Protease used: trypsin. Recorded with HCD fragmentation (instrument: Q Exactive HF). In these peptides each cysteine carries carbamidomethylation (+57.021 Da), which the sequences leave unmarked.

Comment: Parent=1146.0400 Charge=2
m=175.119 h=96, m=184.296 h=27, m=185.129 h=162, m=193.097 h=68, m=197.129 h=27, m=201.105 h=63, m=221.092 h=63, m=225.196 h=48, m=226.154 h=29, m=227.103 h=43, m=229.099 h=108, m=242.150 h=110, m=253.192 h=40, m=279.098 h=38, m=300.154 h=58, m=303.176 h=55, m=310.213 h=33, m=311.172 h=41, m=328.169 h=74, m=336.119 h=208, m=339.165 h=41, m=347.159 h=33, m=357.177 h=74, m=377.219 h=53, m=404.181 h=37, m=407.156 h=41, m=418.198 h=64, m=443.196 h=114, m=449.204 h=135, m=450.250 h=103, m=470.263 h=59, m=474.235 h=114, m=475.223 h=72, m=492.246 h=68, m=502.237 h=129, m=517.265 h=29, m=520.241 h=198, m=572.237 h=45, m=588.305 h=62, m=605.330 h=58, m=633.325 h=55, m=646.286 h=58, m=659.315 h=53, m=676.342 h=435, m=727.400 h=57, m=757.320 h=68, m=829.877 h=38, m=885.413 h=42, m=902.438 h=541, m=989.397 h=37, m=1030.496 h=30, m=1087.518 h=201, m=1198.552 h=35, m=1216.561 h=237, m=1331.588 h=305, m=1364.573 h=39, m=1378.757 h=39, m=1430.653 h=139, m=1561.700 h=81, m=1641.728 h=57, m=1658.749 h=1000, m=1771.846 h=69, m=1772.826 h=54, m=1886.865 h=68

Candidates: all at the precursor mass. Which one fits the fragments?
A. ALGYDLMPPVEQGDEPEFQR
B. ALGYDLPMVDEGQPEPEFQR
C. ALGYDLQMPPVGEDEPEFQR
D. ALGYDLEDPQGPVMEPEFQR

B, namely ALGYDLPMVDEGQPEPEFQR.

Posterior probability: 99%
Annotation: 175.119 y1, 303.176 y2, 450.250 y3, 676.342 y5, 902.438 y7, 1030.496 y8, 1087.518 y9, 1216.561 y10, 1331.588 y11, 1430.653 y12, 1561.700 y13, 1658.749 y14, 829.877 y14++, 1771.846 y15, 1886.865 y16, 185.129 b2, 242.150 b3, 520.241 b5, 633.325 b6, 659.315 y5-NH3, 885.413 y7-NH3, 1198.552 y10-H2O, 1641.728 y14-NH3, 492.246 a5, 605.330 a6, 193.097 int GY-CO, 201.105 int PM-CO, 221.092 int GY, 227.103 int PE, 229.099 int PM, 279.098 int YD, 328.169 int PMV, 336.119 int GYD, 443.196 int PMVD, 449.204 int LGYD, 572.237 int PMVDE